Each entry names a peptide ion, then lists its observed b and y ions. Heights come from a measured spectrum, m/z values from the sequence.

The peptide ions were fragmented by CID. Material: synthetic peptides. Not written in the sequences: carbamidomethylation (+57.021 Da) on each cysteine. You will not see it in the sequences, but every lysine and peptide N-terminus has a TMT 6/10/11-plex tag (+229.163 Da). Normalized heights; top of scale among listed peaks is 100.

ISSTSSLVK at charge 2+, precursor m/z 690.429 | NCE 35
343.25|43 [b1]
376.28|100 [y1]
430.29|20 [b2]
432.27|2 [y6^2+]
475.34|28 [y2]
517.32|22 [b3]
519.31|1 [y8^2+]
588.43|45 [y3]
618.37|19 [b4]
675.46|33 [y4]
705.40|9 [b5]
762.49|30 [y5]
792.43|36 [b6]
863.54|28 [y6]
905.51|31 [b7]
950.57|30 [y7]
1004.58|67 [b8]
1037.60|80 [y8]

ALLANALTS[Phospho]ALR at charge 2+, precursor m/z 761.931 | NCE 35
288.20|11 [y2]
301.21|39 [b1]
359.24|51 [y3]
370.69|5 [y6^2+]
414.29|51 [b2]
463.23|7 [y8^2+]
498.75|3 [y9^2+]
526.24|10 [y4]
527.38|61 [b3]
555.29|8 [y10^2+]
598.41|40 [b4]
611.83|9 [y11^2+]
627.29|68 [y5]
740.37|100 [y6]
783.49|47 [b6]
811.41|16 [y7]
896.58|68 [b7]
925.45|19 [y8]
996.49|42 [y9]
997.62|31 [b8]
1109.57|12 [y10]
1164.62|6 [b9]
1222.66|22 [y11]
1235.66|7 [b10]
1348.74|26 [b11]

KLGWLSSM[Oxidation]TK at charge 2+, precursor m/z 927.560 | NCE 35
376.28|100 [y1]
477.32|12 [y2]
572.37|5 [b6^2+]
587.43|85 [b1]
615.88|2 [b7^2+]
624.36|12 [y3]
634.35|2 [y9^2+]
689.40|6 [b8^2+]
700.51|66 [b2]
711.39|17 [y4]
739.93|38 [b9^2+]
757.53|42 [b3]
798.42|40 [y5]
911.51|45 [y6]
943.61|34 [b4]
1056.70|63 [b5]
1097.59|18 [y7]
1143.73|20 [b6]
1154.61|37 [y8]
1230.76|12 [b7]
1267.69|40 [y9]
1377.80|3 [b8]
1478.84|25 [b9]

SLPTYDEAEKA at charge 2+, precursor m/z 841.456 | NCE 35
317.20|16 [b1]
430.29|22 [b2]
447.31|14 [y2]
527.34|2 [b3]
576.36|8 [y3]
626.82|1 [y9^2+]
628.39|5 [b4]
647.39|15 [y4]
683.36|4 [y10^2+]
776.44|28 [y5]
791.45|10 [b5]
796.93|100 [b10^2+]
891.46|10 [y6]
906.48|26 [b6]
1035.52|9 [b7]
1054.53|8 [y7]
1106.56|6 [b8]
1155.57|4 [y8]
1235.60|11 [b9]
1252.63|56 [y9]
1365.71|5 [y10]